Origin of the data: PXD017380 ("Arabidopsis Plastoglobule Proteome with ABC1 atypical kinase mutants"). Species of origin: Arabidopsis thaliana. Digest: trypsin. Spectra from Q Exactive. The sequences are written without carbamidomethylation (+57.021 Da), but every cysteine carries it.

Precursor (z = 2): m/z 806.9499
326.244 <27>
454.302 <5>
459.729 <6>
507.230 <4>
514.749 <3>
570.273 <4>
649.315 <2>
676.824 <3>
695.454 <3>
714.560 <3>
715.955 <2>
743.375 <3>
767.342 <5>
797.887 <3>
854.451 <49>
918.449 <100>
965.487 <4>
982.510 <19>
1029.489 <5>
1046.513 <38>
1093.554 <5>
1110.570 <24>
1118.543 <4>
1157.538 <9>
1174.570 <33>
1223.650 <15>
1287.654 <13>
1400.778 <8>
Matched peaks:
  507.230 y4
  918.449 y8
  459.729 y8(2+)
  1046.513 y9 +Q
  1174.570 y10 +Q
  1287.654 y11 +L
  326.244 b3 +VIL
  695.454 b6 +LQQ
  854.451 y8-CH4SO
  982.510 y9-CH4SO
  1029.489 y9-NH3
  514.749 y9-H2O(2+)
  1110.570 y10-CH4SO
  1157.538 y10-NH3
  1223.650 y11-CH4SO
What it could be:
1) VILLQQPSNIM[+15.9949]GQR (90%)
PTMs: oxidation on M11; Elemental formula: C69H121N21O21S; Calculated mass: 1611.8767 Da; Explained intensity: 87%; Cleavages seen: 5 of 13; Measured neutral mass: 1611.885 Da